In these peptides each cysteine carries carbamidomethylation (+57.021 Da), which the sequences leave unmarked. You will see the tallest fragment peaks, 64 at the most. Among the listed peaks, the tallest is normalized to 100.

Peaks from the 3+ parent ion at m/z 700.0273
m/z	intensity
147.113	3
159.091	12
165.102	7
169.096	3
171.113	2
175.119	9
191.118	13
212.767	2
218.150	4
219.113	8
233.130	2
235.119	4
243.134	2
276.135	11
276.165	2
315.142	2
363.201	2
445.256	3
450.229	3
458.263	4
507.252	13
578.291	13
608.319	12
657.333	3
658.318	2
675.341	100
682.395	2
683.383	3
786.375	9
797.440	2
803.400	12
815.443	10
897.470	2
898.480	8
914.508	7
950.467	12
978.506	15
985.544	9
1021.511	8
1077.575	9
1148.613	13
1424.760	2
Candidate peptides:
#1 YPPHLPTTAVAFQPAGSSTR (confidence 99%)
Modifications: none; Calculated monoisotopic mass: 2097.0643 Da; Explained intensity: 78%; Cleavages seen: 12 of 19; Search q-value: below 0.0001
Matched peaks: PA internal (169.096), AV internal (171.113), y1 (175.119), AF-CO internal (191.118), AF internal (219.113), a2 (233.130), PH internal (235.119), FQ internal (276.135), y2 (276.165), y3 (363.201), PPHL internal (445.256), y4 (450.229), y5 (507.252), y6 (578.291), b5 (608.319), y7-H2O (657.333), y7-NH3 (658.318), y7 (675.341), y8-NH3 (786.375), y8 (803.400), y9 (950.467), b9 (978.506), y10 (1021.511), b10 (1077.575), b11 (1148.613)

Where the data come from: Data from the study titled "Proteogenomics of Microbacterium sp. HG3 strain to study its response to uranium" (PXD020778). Sampled organism(s): Microbacterium sp. Sample conditions: strain: HG3. Proteins were subjected to digestion with trypsin. Note that the instrument was Q Exactive HF.